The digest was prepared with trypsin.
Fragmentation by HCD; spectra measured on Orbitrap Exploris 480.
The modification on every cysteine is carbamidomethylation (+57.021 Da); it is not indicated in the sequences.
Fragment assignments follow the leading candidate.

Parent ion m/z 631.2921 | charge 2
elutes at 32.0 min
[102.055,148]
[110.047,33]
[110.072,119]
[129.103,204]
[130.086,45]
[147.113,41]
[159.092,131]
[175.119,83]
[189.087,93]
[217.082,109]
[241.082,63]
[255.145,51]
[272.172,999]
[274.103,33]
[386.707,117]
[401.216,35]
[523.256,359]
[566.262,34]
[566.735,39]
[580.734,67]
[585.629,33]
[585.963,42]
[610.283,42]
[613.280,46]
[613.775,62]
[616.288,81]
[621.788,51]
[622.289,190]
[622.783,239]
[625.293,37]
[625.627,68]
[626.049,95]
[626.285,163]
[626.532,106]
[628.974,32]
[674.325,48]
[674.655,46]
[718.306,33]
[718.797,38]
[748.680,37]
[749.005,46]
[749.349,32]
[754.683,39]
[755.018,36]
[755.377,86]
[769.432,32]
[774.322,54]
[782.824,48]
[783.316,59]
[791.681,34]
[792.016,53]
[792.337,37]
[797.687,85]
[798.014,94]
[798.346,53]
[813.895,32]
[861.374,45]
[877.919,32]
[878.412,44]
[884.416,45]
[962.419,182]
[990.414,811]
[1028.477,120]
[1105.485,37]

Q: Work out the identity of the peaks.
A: y1 (175.119), y2 (272.172), y3 (401.216), y6^2 (386.707), y9^2 (523.256), b2 (217.082), b3 (274.103), b8 (861.374), b9 (990.414), y2-NH3 (255.145), y6-NH3 (755.377), y7-NH3 (884.416), y9-NH3 (1028.477), a2 (189.087), a9 (962.419), parent-H2O^2 (622.289), parent-NH3^2 (622.783), imm E (102.055)

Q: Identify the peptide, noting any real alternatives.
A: SEGSESQREPR
ID confidence: almost certain

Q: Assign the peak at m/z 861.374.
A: It is b8 at m/z 861.374: the first 8 residues (SEGSESQR), charge 1+.

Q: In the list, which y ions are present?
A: y1, y2, y3, y6 and y9.

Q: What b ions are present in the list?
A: b2, b3, b8 and b9.